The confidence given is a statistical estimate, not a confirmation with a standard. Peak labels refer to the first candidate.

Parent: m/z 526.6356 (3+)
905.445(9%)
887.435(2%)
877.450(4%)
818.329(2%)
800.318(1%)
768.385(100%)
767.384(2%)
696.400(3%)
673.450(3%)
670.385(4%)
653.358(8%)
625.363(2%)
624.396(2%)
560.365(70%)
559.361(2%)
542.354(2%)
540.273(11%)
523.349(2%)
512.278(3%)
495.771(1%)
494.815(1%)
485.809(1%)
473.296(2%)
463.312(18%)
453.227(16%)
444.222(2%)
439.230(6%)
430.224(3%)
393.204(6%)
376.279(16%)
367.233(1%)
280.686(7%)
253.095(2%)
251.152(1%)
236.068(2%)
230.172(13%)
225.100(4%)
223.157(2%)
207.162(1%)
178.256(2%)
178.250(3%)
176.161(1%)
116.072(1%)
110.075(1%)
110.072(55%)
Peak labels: 376.279 y1 +K[TMT6plex], 463.312 y2 +S, 560.365 y3 +P, 280.686 y3^2, 673.450 y4 +L, 393.204 b1 +[TMT6plex]-M[Dioxidation], 540.273 b2 +F, 653.358 b3 +L, 768.385 b4 +D, 905.445 b5 +H, 453.227 b5^2, 223.157 y2-18^2, 542.354 y3-18, 887.435 b5-18, 444.222 b5-18^2, 512.278 a2, 625.363 a3, 877.450 a5, 225.100 internal DH-28, 251.152 internal HL, 253.095 internal DH, 110.072 imm. H, 230.172 intact tag
Assignment: [TMT6plex]-M[Dioxidation]FLDHLPSK[TMT6plex]
Confidence: very likely, 90%
Modifications: a TMT 6/10/11-plex tag on the N-terminus, dioxidation on M1 and a TMT 6/10/11-plex tag on K9; Precursor mass error: +10.2 ppm; Intensity explained: 89%; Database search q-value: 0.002; Protein match: Aluminium resistance family protein (Dhaf_2723, B8FWD7); Residues: 1-9; Order not shown by the fragments: none

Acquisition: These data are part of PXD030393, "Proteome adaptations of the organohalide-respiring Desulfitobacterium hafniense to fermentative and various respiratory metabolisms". The sample originates from Desulfitobacterium hafniense DCB-2. Conditions of this sample: strain: DCB-2; material: cells; extract: OFF-Gel peptide fraction; fraction: 09. Enzyme: trypsin. Instrument = Orbitrap Fusion Lumos; fragmentation = HCD.